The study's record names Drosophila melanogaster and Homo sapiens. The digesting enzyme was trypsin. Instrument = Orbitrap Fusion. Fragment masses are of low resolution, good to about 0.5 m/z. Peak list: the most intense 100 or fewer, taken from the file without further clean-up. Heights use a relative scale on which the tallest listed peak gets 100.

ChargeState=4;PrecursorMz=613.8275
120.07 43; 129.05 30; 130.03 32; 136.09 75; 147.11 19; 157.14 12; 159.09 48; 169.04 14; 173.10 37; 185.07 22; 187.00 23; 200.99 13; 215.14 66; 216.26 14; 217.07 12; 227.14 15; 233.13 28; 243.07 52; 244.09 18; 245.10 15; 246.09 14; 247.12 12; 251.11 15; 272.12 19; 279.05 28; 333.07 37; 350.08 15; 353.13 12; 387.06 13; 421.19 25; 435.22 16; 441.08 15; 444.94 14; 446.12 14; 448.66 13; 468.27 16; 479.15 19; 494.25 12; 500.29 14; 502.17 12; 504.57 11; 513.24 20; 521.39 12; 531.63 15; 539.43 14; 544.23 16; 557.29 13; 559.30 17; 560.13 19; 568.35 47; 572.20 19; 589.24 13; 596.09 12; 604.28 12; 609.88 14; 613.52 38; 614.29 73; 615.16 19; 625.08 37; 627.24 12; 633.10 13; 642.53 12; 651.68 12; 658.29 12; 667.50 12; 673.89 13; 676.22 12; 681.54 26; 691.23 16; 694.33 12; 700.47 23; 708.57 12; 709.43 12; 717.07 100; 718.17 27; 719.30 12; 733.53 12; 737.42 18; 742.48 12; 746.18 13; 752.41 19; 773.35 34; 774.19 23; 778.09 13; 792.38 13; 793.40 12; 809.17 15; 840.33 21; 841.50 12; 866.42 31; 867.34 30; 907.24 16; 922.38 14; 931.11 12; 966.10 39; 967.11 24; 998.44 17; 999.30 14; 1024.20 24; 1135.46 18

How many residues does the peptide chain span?
Its length is 21 residues.

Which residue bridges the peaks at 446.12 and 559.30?
The gap is 113.18, which matches leucine or isoleucine (L/I), residue mass 113.08.

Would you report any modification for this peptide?
No, nothing to report.

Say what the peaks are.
[(147.11, "y1"), (333.07, "y3"), (446.12, "y4"), (559.30, "y5"), (998.44, "y9"), (568.35, "y10^2"), (625.08, "y11^2"), (681.54, "y12^2"), (717.07, "y13^2"), (773.35, "y14^2"), (866.42, "y15^2"), (931.11, "y16^2"), (1024.20, "y18^2"), (243.07, "b2"), (907.24, "b7"), (215.14, "a2"), (136.09, "imm Y"), (159.09, "imm W")]

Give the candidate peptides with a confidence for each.
LEYDAEWLAILHSTNHLISVK
Probability correct: 0.99
Alternative assignments: n/a